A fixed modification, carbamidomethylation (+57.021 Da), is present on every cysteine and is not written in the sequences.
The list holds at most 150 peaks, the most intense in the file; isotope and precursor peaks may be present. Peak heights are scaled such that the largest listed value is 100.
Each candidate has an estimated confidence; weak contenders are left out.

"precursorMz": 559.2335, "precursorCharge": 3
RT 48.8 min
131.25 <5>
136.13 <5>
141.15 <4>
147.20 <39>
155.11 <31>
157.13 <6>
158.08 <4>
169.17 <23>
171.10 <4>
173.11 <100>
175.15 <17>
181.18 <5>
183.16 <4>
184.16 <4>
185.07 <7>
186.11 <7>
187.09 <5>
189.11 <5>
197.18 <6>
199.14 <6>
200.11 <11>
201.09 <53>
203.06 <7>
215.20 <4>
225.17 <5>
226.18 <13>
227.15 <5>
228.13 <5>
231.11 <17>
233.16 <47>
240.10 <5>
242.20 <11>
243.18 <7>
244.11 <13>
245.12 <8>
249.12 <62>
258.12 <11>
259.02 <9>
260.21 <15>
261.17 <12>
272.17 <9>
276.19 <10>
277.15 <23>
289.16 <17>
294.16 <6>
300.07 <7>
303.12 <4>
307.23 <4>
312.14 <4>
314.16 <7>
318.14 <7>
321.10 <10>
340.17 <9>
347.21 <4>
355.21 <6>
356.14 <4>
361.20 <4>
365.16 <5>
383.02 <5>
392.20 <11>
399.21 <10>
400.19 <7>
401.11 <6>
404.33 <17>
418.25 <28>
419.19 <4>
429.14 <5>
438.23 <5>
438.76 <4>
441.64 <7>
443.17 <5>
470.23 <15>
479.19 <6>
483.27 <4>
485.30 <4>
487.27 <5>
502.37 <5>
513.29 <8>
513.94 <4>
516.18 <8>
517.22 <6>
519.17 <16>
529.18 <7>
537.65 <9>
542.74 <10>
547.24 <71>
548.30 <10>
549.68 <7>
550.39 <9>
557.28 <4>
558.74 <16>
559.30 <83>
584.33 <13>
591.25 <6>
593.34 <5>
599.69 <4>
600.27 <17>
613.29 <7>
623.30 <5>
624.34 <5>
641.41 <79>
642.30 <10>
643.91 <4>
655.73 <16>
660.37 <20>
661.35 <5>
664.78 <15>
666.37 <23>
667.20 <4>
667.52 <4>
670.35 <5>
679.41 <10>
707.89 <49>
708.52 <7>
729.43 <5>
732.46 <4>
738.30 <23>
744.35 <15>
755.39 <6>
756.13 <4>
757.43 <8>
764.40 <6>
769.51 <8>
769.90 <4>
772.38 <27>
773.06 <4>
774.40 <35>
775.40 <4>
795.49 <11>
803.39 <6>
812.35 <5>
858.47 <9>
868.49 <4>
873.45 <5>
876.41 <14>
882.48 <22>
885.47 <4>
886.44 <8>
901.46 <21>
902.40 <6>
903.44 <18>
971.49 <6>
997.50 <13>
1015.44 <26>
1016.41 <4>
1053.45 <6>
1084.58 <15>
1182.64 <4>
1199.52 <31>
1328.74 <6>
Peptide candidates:
1. AEFEDSDSEFDKEK - secure
Elemental formula: C71H102N16O31; Matched intensity: 24%; Cleavages seen: 12 of 13; Source protein: Uncharacterized protein (AB1Y20_020727, A0AB34JUF9); Position in protein: 375-388; Species: Prymnesium parvum; Measured neutral mass: 1674.679 Da; Residues whose order the peaks leave open: A1-E2
Fragment annotation: y1 147.20, a2 173.11, b2 201.09, y2-H2O 258.12, y4(2+) 260.21, y2 276.19, y3 404.33, y4 519.17, y9(2+) 542.74, y10(2+) 600.27, y11(2+) 664.78, y5 666.37, y5+i 667.20, b6 679.41, y12(2+) 738.30, y6 795.49, y7 882.48, y8 997.50, y9 1084.58, y10 1199.52

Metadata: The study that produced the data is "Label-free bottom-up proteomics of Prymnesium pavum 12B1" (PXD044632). Taxonomy: Prymnesium parvum. Recorded for this sample: strain: 12B1; material: lyophilized cell pellet; extract: tryptic peptides (urea/SDS lysate). Protease used: trypsin. The instrument was Orbitrap Fusion, and the fragmentation method was HCD. Low-resolution MS/MS; allow 0.5 m/z on fragment masses.